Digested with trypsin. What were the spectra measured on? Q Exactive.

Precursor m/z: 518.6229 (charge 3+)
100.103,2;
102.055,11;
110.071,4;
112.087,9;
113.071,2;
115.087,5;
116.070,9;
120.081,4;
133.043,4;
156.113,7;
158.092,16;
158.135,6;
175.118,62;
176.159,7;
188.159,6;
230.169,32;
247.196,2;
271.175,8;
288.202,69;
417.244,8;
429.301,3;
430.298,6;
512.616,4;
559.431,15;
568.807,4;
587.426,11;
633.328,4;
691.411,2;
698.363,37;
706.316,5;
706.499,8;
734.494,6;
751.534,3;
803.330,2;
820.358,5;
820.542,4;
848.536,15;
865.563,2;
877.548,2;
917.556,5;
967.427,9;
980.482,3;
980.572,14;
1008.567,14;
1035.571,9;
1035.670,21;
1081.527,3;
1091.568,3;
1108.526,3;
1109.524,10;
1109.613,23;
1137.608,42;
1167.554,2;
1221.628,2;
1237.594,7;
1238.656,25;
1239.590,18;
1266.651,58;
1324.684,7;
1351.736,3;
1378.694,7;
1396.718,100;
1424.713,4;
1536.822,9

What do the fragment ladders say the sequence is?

A precursor at m/z 518.6229 with charge 3+ means a neutral mass of 1552.847 Da.

y ions, from the C-terminus, starting at water plus a proton (19.018):
y1 175.118: +156.100 = R
y2 288.202: +113.084 = L/I
y3 417.244: +129.042 = E
y5 706.316: +289.072 = a gap (could be C(+57.02) + E, in either order)
y6 820.358: +114.042 = N
y7 967.427: +147.069 = F
Spacing between the final y ion and MH+: 586.43 = K(+229.16) with the terminal +229.16

The b series goes from the N-terminus, and its starting value is a proton (1.007):
b1 587.426: +586.419 = K(+229.16) with the terminal +229.16
b2 734.494: +147.068 = F
b3 848.536: +114.042 = N
b4 1008.567: +160.031 = C(+57.02)
b5 1137.608: +129.041 = E
b6 1266.651: +129.043 = E
The gap from the last b ion to the whole peptide (MH+, less water) is 269.19, which corresponds to a gap (could be L/I + R, in either order)

So the match is [+229.1629]-K[+229.1629]FNC[+57.0215]EELR, and its mass works out to 1552.844 Da. The ladders do not distinguish L from I.

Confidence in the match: 99%
Fragment matches:
102.055: imm E
112.087: imm R-NH3
120.081: imm F
133.043: imm C(cam)
158.092: y1-NH3
175.118: y1
230.169: cleaved tag
271.175: y2-NH3
288.202: y2
417.244: y3
512.616: precursor-H2O^3
559.431: a1
587.426: b1
706.316: y5
706.499: a2
734.494: b2
803.330: y6-NH3
820.358: y6
820.542: a3
848.536: b3
967.427: y7
980.572: a4
1008.567: b4
1109.613: a5
1137.608: b5
1238.656: a6
1266.651: b6